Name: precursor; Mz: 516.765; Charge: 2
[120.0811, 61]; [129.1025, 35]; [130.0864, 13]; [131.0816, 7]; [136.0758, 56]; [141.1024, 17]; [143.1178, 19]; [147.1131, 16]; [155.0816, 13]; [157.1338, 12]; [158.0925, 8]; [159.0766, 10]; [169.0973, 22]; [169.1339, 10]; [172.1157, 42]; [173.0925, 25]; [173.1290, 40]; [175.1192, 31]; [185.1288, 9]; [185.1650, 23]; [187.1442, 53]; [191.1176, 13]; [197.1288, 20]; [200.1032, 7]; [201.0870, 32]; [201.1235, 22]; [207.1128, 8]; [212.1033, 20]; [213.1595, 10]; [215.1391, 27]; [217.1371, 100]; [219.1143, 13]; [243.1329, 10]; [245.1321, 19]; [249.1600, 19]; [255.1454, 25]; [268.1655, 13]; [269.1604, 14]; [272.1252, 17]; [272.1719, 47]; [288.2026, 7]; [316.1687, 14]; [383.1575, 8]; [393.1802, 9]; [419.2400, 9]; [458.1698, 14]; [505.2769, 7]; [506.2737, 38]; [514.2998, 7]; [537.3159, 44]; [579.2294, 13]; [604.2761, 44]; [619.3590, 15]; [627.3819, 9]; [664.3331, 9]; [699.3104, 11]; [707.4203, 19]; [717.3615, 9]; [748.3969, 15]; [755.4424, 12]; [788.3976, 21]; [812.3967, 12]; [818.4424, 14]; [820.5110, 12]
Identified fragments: 129.1025 is y1-H2O | 130.0864 is y1-NH3 | 147.1131 is y1 | 217.1371 is a2 | 245.1321 is b2 | 316.1687 is b3 | 393.1802 is y3 | 604.2761 is y5 | 717.3615 is y6 | 788.3976 is y7
Call: MIALPNMDK
Posterior probability: 0.80
Also possible: nothing close
Precursor neutral mass: 1031.515 Da

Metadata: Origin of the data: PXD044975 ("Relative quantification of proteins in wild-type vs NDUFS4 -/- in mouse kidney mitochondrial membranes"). Origin (species): Mus musculus. Sample conditions: material: kidney mitochondrial membranes; genotype: wild type; health: healthy; time: age 4-5 weeks. The peptides come from proteins digested with trypsin. The fragmentation method was HCD, and the measurements were made on Q Exactive HF.